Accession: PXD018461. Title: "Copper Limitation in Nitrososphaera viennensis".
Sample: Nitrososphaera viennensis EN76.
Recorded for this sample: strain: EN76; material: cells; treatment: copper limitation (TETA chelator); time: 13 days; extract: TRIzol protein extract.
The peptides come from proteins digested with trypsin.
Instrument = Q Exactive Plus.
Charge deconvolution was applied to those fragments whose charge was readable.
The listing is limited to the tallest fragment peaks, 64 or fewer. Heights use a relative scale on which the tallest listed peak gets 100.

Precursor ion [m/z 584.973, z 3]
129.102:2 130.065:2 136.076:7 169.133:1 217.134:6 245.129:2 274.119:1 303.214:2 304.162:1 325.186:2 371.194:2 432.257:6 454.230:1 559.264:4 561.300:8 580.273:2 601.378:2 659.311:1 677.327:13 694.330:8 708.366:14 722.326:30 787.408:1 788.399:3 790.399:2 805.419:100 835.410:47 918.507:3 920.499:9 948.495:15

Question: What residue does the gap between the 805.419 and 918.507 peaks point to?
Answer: The two peaks differ by 113.088; this matches leucine or isoleucine (L/I), residue mass 113.084.

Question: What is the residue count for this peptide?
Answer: 13 amino acid residues.

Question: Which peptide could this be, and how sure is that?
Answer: SREWYLLPFEERK [99%]

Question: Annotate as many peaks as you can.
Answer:
| m/z | ion |
|---|---|
| 805.42 | y6 |
| 835.41 | b6 |
| 722.33 | b5 |
| 948.50 | b7 |
| 708.37 | y5 |
| 920.50 | a7 |
| 694.33 | a5 |
| 561.30 | y4 |
| 136.08 | immonium Y |
| 432.26 | y3 |
| 217.13 | internal-PF-CO |
| 559.26 | b4 |
| 918.51 | y7 |
| 788.40 | y6-NH3 |
| 245.13 | internal-PF |
| 303.21 | y2 |
| 129.10 | y1-H2O |
| 659.31 | internal-PFEER |
| 787.41 | y6-H2O |